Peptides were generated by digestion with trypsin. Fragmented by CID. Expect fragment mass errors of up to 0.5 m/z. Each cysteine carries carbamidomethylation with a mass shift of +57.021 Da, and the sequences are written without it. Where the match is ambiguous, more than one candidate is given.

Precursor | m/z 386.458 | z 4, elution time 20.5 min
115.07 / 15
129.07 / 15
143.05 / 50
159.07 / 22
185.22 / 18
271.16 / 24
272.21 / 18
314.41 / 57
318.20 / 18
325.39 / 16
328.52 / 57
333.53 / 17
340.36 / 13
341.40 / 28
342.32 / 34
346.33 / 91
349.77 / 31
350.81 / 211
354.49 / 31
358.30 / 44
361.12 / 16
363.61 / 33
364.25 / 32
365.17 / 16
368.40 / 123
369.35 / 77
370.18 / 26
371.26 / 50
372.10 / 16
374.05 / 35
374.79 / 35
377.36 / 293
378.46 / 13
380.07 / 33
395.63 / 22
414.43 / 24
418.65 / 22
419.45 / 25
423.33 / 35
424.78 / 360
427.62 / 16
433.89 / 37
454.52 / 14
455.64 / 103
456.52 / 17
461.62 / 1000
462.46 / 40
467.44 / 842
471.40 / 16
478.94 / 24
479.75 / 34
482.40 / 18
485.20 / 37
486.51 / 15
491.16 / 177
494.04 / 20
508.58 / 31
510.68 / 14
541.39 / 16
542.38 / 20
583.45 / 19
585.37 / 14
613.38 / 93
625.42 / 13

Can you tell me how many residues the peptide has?
Peptide length = 14 residues.

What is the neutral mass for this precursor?
1541.803 Da; that is (m/z − 1.00728) times 4.

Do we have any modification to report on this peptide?
Yes, this peptide carries a heavy SILAC label on K11 and a heavy SILAC label on R14.

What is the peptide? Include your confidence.
AAQSNLIHSNK[Label:13C(6)15N(2)]ADR[Label:13C(6)15N(4)]
Assignment confidence: confident

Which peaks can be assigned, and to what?
143.05 is b2; 271.16 is b3; 358.30 is b4; 371.26 is y3; 372.10 is y3 iso1; 423.33 is y7^2+; 461.62 is b9^2+; 613.38 is b12-18^2+

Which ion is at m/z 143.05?
The peak at m/z 143.05 belongs to b2, i.e. the first 2 residues (AA), charge 1+.

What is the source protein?
Small ribosomal subunit protein bS20 (rpsT, A6QHC8), residues 60 to 73.

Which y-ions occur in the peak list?
y3 and y7.

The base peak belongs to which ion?
The peak at m/z 461.62 belongs to b9^2+, i.e. the first 9 residues (AAQSNLIHS), charge 2+.